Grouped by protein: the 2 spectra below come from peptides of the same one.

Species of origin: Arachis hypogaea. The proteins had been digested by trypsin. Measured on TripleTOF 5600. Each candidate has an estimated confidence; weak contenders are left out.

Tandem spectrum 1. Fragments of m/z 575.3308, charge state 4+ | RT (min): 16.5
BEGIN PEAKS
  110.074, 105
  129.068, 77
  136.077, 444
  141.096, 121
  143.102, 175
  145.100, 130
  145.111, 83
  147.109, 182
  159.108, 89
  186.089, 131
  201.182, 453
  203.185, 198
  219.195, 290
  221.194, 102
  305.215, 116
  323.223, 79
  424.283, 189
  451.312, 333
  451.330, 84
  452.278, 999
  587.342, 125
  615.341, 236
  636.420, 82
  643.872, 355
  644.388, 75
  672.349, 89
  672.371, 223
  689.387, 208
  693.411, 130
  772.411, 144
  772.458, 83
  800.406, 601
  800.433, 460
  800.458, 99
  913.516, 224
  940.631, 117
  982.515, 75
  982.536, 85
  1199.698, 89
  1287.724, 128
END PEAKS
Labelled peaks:
- y1, 451.312
- y3, 940.631
- y6, 1199.698
- y7++, 643.872
- y8++, 693.411
- b1, 452.278
- b2, 615.341
- b3, 672.371
- b4, 800.433
- b5, 913.516
- a1, 424.283
- a2, 587.342
- immonium Y, 136.077
Suggested sequence: [+304.2054]-FYGQIVSGSDGK[+304.2054]K[+304.2054] (confident, 99%)

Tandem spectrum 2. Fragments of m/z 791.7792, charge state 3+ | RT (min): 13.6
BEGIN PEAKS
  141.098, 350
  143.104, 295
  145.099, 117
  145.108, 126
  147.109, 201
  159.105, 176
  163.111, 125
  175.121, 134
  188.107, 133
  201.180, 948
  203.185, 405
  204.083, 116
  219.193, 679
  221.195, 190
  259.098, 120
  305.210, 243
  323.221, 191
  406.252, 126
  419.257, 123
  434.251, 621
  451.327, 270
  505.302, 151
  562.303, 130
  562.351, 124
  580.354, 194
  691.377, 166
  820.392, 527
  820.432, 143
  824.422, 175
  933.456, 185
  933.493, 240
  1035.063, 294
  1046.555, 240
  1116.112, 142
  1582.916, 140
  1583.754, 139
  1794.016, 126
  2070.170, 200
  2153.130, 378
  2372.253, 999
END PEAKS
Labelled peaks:
- y2, 580.354
- y4, 824.422
- b1, 434.251
- b3, 562.303
- b5, 820.392
- b7, 1046.555
- y2-H2O, 562.351
- y10-H2O, 1794.016
- a1, 406.252
- whole tag, 305.210
Suggested sequence: [+304.2054]-EAGEEIIAK[+304.2054]EDEK[+304.2054] (confident, 99%)

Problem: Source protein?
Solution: Alpha-1,4 glucan phosphorylase (Ahy_B10g105641, A0A444X8G9).

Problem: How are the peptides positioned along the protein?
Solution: FYGQIVSGSDGKK (280-292), EAGEEIIAKEDEK (554-566).

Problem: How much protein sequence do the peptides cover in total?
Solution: Residue count: 26 covered of 980 total (3%).